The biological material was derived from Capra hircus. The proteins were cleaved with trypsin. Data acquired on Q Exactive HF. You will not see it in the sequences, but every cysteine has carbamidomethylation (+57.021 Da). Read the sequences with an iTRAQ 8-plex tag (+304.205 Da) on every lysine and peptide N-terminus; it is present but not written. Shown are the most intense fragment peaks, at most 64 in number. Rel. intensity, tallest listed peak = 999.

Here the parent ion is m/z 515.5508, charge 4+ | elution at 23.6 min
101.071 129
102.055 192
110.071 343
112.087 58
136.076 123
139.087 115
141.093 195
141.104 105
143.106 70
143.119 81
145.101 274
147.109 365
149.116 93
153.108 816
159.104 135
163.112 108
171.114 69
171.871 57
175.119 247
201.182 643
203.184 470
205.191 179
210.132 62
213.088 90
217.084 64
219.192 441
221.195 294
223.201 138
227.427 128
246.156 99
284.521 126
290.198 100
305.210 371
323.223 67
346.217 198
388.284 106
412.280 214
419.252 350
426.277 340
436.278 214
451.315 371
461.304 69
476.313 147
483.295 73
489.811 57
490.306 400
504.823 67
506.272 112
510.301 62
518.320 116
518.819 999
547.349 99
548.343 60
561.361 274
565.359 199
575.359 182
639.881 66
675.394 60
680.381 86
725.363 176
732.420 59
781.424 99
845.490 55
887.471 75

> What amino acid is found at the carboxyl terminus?
That is lysine (K).

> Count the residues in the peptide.
10 residues.

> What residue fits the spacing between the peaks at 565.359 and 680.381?
Observed difference: 115.022. Matching residue: aspartate (D). Residue mass: 115.027.

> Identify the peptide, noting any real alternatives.
1. NKQGLETDNK [0.99]

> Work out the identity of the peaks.
Q immonium 101.071, E immonium 102.055, whole tag 305.210, b1 419.252, b2(2+) 426.277, y1 451.315, b3(2+) 490.306, b4-17(2+) 510.301, b4(2+) 518.819, y2-18 547.349, y2 565.359, b5(2+) 575.359, b6(2+) 639.881, y3 680.381, y4 781.424